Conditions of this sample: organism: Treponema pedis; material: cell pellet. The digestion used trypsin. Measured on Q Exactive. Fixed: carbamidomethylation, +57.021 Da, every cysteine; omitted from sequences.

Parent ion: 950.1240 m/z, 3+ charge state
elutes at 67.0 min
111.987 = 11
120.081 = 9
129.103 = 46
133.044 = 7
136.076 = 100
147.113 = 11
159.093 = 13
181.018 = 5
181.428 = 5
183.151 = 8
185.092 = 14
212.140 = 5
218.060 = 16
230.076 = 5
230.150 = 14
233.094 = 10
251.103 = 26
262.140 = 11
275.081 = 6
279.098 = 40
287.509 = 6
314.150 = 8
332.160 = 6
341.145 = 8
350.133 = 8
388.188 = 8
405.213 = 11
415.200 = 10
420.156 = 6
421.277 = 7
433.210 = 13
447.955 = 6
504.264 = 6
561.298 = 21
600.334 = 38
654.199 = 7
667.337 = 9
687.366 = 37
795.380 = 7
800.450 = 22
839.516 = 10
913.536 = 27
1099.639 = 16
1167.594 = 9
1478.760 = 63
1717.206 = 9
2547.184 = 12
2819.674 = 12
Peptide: YDAGCGWPSFTKPITTSALQYLEDK
Estimated confidence: fairly confident
Modifications: only the fixed ones; Mass error: +2.7 ppm; Cleavages seen: 9 of 24; Source protein: Multifunctional fusion protein (msrA, S6A8Z8); Position in protein: 269-293; Residues whose order the peaks leave open: Y1-D2, G4-K12, P13-T15, T16-L19, L22-E23
Identified fragments: 147.113 = y1 | 262.140 = y2 | 504.264 = y4 | 667.337 = y5 | 795.380 = y6 | 1167.594 = y10 | 1478.760 = y13 | 279.098 = b2 | 350.133 = b3 | 129.103 = y1-H2O | 251.103 = a2 | 185.092 = internal PS | 212.140 = internal TK-H2O | 218.060 = internal GC | 230.150 = internal TK | 275.081 = internal GCG | 314.150 = internal PSF-H2O | 332.160 = internal PSF | 405.213 = internal LQY | 433.210 = internal PSFT | 120.081 = immonium F | 133.044 = immonium C(cam) | 136.076 = immonium Y | 159.093 = immonium W